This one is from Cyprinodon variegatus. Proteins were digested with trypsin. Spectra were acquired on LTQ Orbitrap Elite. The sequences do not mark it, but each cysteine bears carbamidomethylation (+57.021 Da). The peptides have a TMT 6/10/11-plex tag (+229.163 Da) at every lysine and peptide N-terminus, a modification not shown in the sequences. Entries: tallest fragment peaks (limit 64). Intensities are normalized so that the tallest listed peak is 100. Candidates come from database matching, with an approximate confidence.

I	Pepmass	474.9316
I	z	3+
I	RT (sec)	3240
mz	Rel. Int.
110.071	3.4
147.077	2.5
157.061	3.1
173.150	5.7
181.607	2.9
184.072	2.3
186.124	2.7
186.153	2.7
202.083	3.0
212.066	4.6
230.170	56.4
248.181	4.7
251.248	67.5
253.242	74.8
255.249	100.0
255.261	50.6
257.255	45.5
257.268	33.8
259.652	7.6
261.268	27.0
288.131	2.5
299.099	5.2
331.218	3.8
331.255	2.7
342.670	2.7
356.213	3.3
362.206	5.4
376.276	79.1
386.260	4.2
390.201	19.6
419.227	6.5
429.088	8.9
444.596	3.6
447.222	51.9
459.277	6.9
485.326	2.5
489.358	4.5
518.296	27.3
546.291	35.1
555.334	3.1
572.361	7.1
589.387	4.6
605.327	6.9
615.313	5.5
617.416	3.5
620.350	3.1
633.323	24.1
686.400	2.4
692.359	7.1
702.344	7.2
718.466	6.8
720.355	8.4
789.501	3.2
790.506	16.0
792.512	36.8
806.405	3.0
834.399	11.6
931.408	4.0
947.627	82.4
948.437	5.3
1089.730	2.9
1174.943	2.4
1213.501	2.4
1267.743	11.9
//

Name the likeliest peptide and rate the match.
CGVSSNNVK 0.99

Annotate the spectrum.
376.28 y1, 589.39 y3, 390.20 b1, 447.22 b2, 546.29 b3, 633.32 b4, 720.36 b5, 834.40 b6, 948.44 b7, 572.36 y3-NH3, 686.40 y4-NH3, 615.31 b4-H2O, 702.34 b5-H2O, 931.41 b7-NH3, 362.21 a1, 419.23 a2, 518.30 a3, 605.33 a4, 692.36 a5, 806.41 a6, 230.17 tag ion